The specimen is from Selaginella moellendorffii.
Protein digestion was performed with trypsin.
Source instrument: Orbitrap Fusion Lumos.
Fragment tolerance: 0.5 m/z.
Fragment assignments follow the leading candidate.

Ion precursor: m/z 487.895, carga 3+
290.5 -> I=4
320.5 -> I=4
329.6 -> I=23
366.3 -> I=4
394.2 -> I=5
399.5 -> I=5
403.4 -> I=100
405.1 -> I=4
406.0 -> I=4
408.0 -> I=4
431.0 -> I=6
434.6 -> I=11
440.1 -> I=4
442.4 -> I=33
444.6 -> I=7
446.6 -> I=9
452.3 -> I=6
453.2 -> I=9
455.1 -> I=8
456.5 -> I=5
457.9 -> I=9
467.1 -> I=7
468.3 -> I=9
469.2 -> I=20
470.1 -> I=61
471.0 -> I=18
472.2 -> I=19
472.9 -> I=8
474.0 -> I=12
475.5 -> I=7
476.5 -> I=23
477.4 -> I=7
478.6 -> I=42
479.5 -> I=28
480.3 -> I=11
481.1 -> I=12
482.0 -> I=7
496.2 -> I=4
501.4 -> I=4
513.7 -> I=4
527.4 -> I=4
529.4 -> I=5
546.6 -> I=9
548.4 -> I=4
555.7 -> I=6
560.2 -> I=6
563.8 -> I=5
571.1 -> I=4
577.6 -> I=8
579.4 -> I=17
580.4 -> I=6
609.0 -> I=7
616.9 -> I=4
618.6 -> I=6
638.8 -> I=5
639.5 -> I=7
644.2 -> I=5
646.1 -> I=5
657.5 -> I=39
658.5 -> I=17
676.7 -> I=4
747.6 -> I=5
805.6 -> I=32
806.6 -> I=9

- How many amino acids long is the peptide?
  13 residues.

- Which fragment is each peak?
  329.6 -> b6 2+, 403.4 -> y7 2+, 442.4 -> b8 2+, 469.2 -> y12 3+, 529.4 -> b5, 579.4 -> y5, 580.4 -> y5 M+1, 657.5 -> b6, 805.6 -> y7, 806.6 -> y7 M+1

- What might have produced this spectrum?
  #1 GKVDEQPEDESTK, 95%